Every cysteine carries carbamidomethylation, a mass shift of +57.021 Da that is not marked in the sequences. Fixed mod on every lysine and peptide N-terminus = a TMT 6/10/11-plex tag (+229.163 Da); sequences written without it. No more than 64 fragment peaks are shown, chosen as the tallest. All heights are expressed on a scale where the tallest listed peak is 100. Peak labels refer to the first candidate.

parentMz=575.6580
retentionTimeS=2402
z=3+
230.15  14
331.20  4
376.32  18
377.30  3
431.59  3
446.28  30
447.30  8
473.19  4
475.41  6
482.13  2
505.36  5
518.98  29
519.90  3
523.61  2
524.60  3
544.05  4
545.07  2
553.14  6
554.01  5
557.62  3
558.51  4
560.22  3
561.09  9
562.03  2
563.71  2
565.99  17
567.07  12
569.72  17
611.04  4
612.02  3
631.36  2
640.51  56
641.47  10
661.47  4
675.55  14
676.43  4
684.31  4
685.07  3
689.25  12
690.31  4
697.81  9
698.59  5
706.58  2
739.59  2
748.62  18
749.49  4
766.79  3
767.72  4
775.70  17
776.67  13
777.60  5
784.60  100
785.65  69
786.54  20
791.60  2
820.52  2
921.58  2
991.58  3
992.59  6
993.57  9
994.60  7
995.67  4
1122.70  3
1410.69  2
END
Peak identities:
331.20,b1
376.32,y1
377.30,y1 13C
446.28,b2
447.30,b2 13C
505.36,y2
518.98,y5^2
560.22,b4
569.72,precursor-H2O^3
611.04,b8^2
640.51,y8^2
675.55,b9^2
697.81,y9^2
First choice: TDGGESSKEK 0.99
Modifications: only the fixed ones | Molecular formula: C64[13C]12H128N15[15N]3O26 | Calculated monoisotopic mass: 1723.9561 Da | Explained intensity: 31% | Protein: Probable ATP-dependent RNA helicase DDX46 (DDX46, Q7L014) | Order not fixed by the main ion series: S6-K8

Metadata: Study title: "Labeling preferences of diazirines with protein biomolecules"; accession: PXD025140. The sample originates from Homo sapiens. Experimental condition: strain: SK-N-SH; material: cells; extract: streptavidin enrichment of probe-labelled proteins, tryptic peptides; fraction: fraction 3. Protease used: trypsin. The fragmentation method was CID, and the measurements were made on Orbitrap Fusion. Fragments were measured at unit resolution, so match them within 0.5 m/z.